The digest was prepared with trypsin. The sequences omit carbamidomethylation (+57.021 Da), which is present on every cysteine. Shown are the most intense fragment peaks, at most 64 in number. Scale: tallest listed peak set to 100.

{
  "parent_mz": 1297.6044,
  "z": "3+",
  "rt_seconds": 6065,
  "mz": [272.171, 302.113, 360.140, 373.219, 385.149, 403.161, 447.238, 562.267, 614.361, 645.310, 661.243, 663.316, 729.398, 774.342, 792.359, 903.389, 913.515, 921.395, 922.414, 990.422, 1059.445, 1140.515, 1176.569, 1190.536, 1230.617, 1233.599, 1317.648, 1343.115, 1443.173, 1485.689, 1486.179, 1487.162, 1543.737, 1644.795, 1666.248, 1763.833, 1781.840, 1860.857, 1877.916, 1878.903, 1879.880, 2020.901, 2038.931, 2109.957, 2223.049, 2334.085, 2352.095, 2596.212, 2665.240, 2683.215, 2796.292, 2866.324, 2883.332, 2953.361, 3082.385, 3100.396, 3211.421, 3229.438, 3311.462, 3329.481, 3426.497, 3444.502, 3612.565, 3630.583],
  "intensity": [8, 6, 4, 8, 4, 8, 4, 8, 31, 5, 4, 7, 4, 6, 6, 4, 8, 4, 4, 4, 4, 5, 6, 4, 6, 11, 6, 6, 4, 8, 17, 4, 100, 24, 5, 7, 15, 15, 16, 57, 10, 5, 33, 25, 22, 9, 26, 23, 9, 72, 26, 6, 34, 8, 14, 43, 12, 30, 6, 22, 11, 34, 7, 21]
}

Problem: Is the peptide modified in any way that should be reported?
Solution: No, nothing to report.

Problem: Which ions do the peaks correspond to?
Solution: 272.17 = y(2) +PR, 373.22 = y(3) +T, 614.36 = y(5) +QI, 729.40 = y(6) +D, 913.52 = y(8) +AL, 1230.62 = y(11) +GME, 1317.65 = y(12) +S, 1543.74 = y(14) +PE, 1644.80 = y(15) +T, 1878.90 = y(17) +PH, 2038.93 = y(18) +C, 2223.05 = y(20) +LA, 2352.10 = y(21) +E, 1176.57 = y(21)^2, 2596.21 = y(23) +MI, 2683.22 = y(24) +S, 2796.29 = y(25) +L, 2883.33 = y(26) +S, 1485.69 = y(27)^2 +S, 3329.48 = y(30) +TEE, 3444.50 = y(31) +D, 3630.58 = y(32) +W, 447.24 = b(3) +FIW, 562.27 = b(4) +D, 663.32 = b(5) +T, 792.36 = b(6) +E, 921.40 = b(7) +E, 1781.84 = b(15), 2109.96 = b(18) +ACP, 1860.86 = y(17)-H2O, 2020.90 = y(18)-H2O, 2334.09 = y(21)-H2O, 2665.24 = y(24)-H2O, 2866.32 = y(26)-NH3, 2953.36 = y(27)-NH3, 3082.39 = y(28)-NH3, 3211.42 = y(29)-NH3, 3311.46 = y(30)-H2O, 3426.50 = y(31)-H2O, 3612.57 = y(32)-H2O, 645.31 = b(5)-H2O, 774.34 = b(6)-H2O, 903.39 = b(7)-H2O, 990.42 = b(8)-H2O, 1190.54 = b(10)-H2O, 1763.83 = b(15)-H2O, 302.11 = internal WD, 360.14 = internal TEE, 385.15 = internal WDT-H2O, 403.16 = internal WDT, 1486.18 = y(27)^2 iso1

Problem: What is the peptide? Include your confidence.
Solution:
1) FIWDTEESSLSMIELACPHTPESGMEALDQITPR 99%

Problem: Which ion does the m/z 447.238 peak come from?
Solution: That peak, m/z 447.238, is b(3): the first 3 residues (FIW), charge 1+.